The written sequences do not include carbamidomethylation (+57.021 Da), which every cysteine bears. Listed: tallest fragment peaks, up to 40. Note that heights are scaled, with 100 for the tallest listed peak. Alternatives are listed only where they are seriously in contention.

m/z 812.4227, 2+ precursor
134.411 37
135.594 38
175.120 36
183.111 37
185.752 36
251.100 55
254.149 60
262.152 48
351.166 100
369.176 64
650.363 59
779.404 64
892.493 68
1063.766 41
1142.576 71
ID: (-17.03)-QGISLSYLEQLFSR (99%)
Mods: cyclisation to pyroglutamate on the N-terminus; Chemical formula: C74H114N18O23; Theoretical neutral mass: 1622.8304 Da; Intensity explained: 70%; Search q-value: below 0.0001; Order taken from the database: Q1-S4, S6-Y7, Q10-F12
Ions assigned:
175.120 → y1
262.152 → y2
650.363 → y5
779.404 → y6
892.493 → y7
1142.576 → y9
369.176 → b4
351.166 → b4-H2O
254.149 → a3

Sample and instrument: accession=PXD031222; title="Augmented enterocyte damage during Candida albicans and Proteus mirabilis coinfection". The study's record names Candida albicans and Proteus mirabilis HI4320. Sample conditions: strain: HI4320; medium: KBM cell culture medium; treatment: none (unconditioned medium); time: 5 h. Enzyme: trypsin. For these measurements the instrument was Q Exactive HF.